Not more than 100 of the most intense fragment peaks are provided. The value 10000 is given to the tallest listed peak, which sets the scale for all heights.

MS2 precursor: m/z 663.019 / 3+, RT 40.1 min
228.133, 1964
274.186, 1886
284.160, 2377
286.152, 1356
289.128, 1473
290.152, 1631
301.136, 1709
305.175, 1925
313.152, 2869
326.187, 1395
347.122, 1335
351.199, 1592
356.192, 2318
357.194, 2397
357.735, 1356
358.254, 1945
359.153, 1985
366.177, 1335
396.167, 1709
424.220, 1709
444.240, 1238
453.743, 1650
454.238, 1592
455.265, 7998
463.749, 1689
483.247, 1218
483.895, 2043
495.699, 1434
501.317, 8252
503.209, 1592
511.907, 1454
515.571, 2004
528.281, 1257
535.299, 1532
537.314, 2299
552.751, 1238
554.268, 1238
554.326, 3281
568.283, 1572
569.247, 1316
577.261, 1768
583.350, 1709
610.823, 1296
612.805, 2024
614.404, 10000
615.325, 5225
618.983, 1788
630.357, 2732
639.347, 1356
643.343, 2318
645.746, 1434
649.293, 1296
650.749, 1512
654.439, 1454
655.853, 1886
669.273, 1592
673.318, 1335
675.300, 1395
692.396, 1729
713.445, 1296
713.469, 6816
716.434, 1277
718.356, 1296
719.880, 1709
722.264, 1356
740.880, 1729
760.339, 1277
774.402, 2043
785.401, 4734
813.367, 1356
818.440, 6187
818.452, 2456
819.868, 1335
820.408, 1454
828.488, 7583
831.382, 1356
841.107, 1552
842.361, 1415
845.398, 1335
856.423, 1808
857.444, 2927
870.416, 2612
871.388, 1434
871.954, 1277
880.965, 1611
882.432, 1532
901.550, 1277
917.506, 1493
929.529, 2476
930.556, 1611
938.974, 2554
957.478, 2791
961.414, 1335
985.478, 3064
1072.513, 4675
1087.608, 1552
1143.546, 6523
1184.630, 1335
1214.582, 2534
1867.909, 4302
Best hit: NIQVVSGSDGTTDVLNIVR - almost certain, 99%
Modifications: none | Backbone bonds with an ion: 13 of 18 | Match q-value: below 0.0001 | From protein: TonB-dependent receptor (CCNA_03248, A0A0H3CB68) | Location: 668-686 | Species: Caulobacter vibrioides | Observed mass: 1986.035 Da
Fragment matches: 274.186 [y2], 501.317 [y4], 614.404 [y5], 713.469 [y6], 828.488 [y7], 929.529 [y8], 1087.608 [y10], 228.133 [b2], 356.192 [b3], 455.265 [b4], 554.326 [b5], 785.401 [b8], 957.478 [b10], 535.299 [y10-H2O 2+], 1184.630 [y11-H2O], 871.954 [y17-NH3 2+], 882.432 [b9-H2O]

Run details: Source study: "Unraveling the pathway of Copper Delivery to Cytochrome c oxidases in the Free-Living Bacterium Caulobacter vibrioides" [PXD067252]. The sample is from Caulobacter vibrioides NA1000. The sample was digested using trypsin. MS used: timsTOF Pro.